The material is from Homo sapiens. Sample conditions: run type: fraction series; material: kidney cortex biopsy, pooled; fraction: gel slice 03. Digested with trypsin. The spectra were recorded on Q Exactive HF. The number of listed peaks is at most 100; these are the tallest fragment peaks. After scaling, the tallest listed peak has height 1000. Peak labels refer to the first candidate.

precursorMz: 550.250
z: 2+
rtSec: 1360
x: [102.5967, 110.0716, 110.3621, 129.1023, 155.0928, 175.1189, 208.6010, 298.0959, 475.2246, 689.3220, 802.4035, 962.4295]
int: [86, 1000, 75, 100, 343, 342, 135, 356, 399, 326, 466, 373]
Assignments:
ion	m/z
y_1	175.1189
y_4	475.2246
y_6	689.3220
y_7	802.4035
y_8	962.4295
b_2	298.0959
imm. H	110.0716
Best candidate: HC(cam)IVDNGER, 99%
Modifications: carbamidomethylation on C2 | Calculated monoisotopic mass: 1098.4876 Da | Explained intensity: 82% | Bonds covered: 5 of 8 | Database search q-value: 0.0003 | From protein: Low-density lipoprotein receptor-related protein 2 (LRP2, P98164) | Position in protein: 2691-2699 | Observed mass: 1098.485 Da | Order not shown by the fragments: V4-D5, N6-E8